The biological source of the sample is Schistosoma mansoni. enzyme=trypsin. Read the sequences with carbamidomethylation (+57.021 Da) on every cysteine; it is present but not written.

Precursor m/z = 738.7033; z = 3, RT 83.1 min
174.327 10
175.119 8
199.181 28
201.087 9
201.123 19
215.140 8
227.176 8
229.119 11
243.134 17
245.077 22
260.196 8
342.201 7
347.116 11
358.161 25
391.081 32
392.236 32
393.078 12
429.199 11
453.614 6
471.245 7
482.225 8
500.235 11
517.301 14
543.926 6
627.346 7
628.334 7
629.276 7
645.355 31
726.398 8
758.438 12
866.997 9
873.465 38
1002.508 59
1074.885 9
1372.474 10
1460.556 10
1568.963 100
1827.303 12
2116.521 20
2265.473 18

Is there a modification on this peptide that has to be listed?
Nope.

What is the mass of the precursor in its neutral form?
The neutral mass is 2213.088 Da, from (m/z − 1.00728) × 3.

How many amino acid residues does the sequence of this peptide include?
A total of 19 residues.

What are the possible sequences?
LIDLEAAEDEIEDIQQEIK
Confidence: 99%

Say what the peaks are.
199.181 is a2 | 227.176 is b2 | 260.196 is y2 | 342.201 is b3 | 358.161 is int DLE | 429.199 is int DLEA | 471.245 is int IDLE | 517.301 is y4 | 627.346 is y5-18 | 628.334 is y5-17 | 645.355 is y5 | 726.398 is b7 | 758.438 is y6 | 873.465 is y7 | 1002.508 is y8

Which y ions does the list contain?
y2, y4, y5, y6, y7 and y8.

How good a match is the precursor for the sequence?
Theoretical m/z 738.7056; mass error -3.2 ppm.

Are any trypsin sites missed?
Missed cleavages: none.